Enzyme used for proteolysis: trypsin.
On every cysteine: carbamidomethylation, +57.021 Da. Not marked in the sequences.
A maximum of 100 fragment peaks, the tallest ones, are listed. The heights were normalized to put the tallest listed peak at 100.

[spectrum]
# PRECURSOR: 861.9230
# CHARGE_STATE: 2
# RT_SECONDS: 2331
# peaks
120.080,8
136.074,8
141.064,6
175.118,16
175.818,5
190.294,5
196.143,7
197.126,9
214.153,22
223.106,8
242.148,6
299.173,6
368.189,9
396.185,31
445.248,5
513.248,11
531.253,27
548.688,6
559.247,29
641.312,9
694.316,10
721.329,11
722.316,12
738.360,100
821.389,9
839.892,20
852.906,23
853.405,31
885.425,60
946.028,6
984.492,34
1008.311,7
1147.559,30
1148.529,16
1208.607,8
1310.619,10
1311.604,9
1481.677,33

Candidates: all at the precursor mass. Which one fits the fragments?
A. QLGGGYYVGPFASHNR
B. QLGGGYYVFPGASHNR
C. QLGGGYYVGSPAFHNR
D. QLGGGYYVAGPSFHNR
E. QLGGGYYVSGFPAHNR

Which one? B, QLGGGYYVFPGASHNR. Match counts for b and y ions: 9 for A, 11 for B, 8 for C, 8 for D and 8 for E.

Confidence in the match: 99%
Explained peaks:
120.080 → imm(F)
136.074 → imm(Y)
175.118 → y1
214.153 → a2
242.148 → b2
299.173 → b3
396.185 → b5-NH3
513.248 → y4
559.247 → b6-NH3
641.312 → y6
721.329 → b7-H2O
722.316 → b7-NH3
738.360 → y7
852.906 → p-H2O^2
853.405 → p-NH3^2
885.425 → y8
984.492 → y9
1147.559 → y10
1310.619 → y11
1481.677 → y14